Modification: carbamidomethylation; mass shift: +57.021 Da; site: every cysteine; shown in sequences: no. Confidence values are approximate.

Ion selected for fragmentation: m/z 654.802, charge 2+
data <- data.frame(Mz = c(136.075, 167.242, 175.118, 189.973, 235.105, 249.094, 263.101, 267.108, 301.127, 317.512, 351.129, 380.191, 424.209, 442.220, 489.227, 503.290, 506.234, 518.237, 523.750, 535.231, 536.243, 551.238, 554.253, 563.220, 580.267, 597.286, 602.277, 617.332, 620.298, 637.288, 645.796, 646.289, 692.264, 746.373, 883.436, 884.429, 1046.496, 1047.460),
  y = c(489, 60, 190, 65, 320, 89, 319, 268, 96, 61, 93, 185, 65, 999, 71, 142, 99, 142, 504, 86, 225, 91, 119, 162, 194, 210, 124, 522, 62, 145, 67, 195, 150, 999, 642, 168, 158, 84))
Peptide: DFYHENAAVSR
Conf.: secure
Elemental formula: C57H81N17O19 | Monoisotopic mass: 1307.5895 Da | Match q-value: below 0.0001 | Protein match: RNA helicase (ddx-17, Q9XUW5) | Location: 93-103 | Species: Caenorhabditis elegans | Precursor neutral mass: 1307.589 Da
Identified fragments: 442.220 y8(2+); 746.373 y7; 883.436 y8; 617.332 y6; 523.750 y9(2+); 136.075 imm. Y; 235.105 a2; 263.101 b2; 267.108 int HE; 597.286 y10(2+); 646.289 precursor-NH3(2+); 175.118 y1; 563.220 b4; 1046.496 y9; 692.264 b5; 503.290 y5; 301.127 int YH; 535.231 a4; 1047.460 b9; 645.796 precursor-H2O(2+)

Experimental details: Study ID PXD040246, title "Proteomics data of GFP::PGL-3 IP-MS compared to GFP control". Taxon: Caenorhabditis elegans. Recorded for this sample: material: embryos; treatment: heat stress (26 °C); extract: GFP-Trap immunoprecipitation. The enzyme used for digestion was trypsin. Mass spectrometer Orbitrap Exploris 480, fragmentation HCD.